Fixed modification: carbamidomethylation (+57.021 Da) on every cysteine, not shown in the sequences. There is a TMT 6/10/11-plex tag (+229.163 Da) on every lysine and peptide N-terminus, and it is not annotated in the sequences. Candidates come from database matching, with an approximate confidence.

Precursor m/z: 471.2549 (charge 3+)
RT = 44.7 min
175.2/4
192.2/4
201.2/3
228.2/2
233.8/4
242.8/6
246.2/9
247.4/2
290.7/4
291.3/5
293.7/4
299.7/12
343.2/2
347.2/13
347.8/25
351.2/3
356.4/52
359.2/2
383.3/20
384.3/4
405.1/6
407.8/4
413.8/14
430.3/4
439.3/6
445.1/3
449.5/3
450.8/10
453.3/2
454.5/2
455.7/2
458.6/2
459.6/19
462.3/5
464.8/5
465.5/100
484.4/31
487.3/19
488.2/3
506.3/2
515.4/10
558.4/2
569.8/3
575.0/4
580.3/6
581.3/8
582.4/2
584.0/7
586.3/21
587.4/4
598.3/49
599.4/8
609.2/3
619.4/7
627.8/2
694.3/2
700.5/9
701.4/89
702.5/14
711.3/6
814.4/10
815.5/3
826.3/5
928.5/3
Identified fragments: 175.2 = y1; 228.2 = y2-18; 246.2 = y2; 299.7 = y5^2; 347.2 = y6-18^2; 351.2 = b5^2; 356.4 = y6^2; 359.2 = b1; 383.3 = y3; 384.3 = y3 isotope; 407.8 = b6^2; 413.8 = y7^2; 430.3 = b2; 464.8 = b7^2; 465.5 = prec-18^3; 484.4 = y4; 487.3 = b3; 488.2 = b3 isotope; 515.4 = b8^2; 580.3 = y5-18; 581.3 = y5-17; 582.4 = y5-17 isotope; 584.0 = b9^2; 586.3 = b4; 587.4 = b4 isotope; 598.3 = y5; 599.4 = y5 isotope; 619.4 = b10^2; 701.4 = b5; 702.5 = b5 isotope; 711.3 = y6; 814.4 = b6; 815.5 = b6 isotope; 826.3 = y7; 928.5 = b7
Peptide: EAGVDINTHAR
Assignment confidence: confident
Close rivals: nothing close
Modifications: only the fixed ones
Monoisotopic mass: 1410.7418 Da
Precursor error: +0.7 ppm
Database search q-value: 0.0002
From protein: cysteine--tRNA ligase (PAPYR_3991, A0ABQ8UL42)
Residues: 101-111
Organism: Paratrimastix pyriformis
Measured neutral mass: 1410.743 Da
Order not fixed by the main ion series: none

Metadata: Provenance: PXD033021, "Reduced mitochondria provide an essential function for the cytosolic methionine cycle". The biological material was derived from Paratrimastix pyriformis. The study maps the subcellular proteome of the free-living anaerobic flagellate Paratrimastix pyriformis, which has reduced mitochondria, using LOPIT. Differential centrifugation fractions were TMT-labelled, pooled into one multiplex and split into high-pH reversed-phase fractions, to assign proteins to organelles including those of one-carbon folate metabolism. Recorded for this sample: material: cells; tmt channels: differential centrifugation subcellular fractions (LOPIT). The protease here was trypsin. The peptide ions were fragmented by CID; the mass spectrometer was Orbitrap Fusion. Fragment m/z values are accurate only to about 0.5.